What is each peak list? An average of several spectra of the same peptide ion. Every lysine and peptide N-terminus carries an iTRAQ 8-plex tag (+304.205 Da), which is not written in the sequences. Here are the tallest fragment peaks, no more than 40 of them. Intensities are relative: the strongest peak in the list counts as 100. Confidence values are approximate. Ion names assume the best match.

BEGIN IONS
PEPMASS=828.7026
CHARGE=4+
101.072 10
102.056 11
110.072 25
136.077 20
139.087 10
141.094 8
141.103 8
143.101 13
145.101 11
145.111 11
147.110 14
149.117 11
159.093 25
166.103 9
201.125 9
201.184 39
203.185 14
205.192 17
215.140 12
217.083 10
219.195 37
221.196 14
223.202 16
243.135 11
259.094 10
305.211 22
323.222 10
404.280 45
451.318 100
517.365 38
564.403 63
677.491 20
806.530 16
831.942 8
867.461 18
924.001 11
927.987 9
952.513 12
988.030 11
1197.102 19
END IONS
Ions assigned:
451.318 → y1+ +K
564.403 → y2+ +I
677.491 → y3+ +I
806.530 → y4+ +E
404.280 → b1+ +V
517.365 → b2+ +L
831.942 → b11++
867.461 → b12++ +A
924.001 → b13++ +L
952.513 → b14++ +G
988.030 → b15++ +A
1197.102 → b19++
215.140 → int(IE-CO)
217.083 → int(TD)
243.135 → int(IE)
101.072 → imm. Q
102.056 → imm. E
110.072 → imm. H
159.093 → imm. W
305.211 → tag ion
Best hit: VLPENWWQHPAALGATDSDIEIIK
Estimated confidence: 99%
Other candidates: -
Mods: only the fixed ones
Chemical formula: C138[13C]14H235N37[15N]2O43
Calculated mass: 3310.7811 Da
Taxon: Escherichia coli
Order taken from the database: P3-A11, T16-D19

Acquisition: Species sampled: Escherichia coli. Spectra were acquired by HCD fragmentation.